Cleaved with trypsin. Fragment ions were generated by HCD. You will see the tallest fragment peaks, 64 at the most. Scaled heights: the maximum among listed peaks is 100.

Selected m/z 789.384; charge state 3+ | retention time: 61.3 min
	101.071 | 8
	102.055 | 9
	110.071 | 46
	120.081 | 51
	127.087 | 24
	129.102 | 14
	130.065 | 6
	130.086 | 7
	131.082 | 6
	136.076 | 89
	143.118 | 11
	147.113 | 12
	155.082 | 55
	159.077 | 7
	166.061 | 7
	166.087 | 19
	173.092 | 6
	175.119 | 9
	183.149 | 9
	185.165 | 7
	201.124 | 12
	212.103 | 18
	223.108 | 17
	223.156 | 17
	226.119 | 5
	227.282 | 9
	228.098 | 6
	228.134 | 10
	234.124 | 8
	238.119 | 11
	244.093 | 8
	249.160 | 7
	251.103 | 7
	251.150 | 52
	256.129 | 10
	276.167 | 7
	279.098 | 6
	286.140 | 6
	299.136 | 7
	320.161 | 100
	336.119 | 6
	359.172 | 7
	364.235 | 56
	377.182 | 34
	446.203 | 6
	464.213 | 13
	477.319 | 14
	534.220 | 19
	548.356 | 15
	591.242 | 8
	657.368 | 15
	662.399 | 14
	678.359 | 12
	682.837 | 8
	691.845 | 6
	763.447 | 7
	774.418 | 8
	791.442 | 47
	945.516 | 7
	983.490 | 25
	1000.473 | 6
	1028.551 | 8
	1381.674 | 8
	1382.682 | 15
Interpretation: LHLIANEPGTYDGISASYSGPGF (confidence 99%)
Modified residues: none
Cleavages seen: 13 of 22
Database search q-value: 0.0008
Order taken from the database: L1-H2, P8-G9, T10-G13, I14-Y18
Interpreted peaks:
166.087: y1
223.108: y2
320.161: y3
377.182: y4
464.213: y5
251.150: b2
364.235: b3
477.319: b4
548.356: b5
662.399: b6
791.442: b7
945.516: b9
1381.674: b13
359.172: y4-18
446.203: y5-18
774.418: b7-17
1028.551: b10-18
223.156: a2
763.447: a7
127.087: int PG-28
131.082: int GT-28
155.082: int PG
159.077: int GT
201.124: int IS
212.103: int GPG
238.119: int PGT-18
244.093: int NE
251.103: int SY
256.129: int PGT
279.098: int YD
286.140: int DGI
299.136: int SGPG
336.119: int YDG
534.220: int PGTYD
591.242: int PGTYDG
102.055: imm E
110.071: imm H
120.081: imm F
136.076: imm Y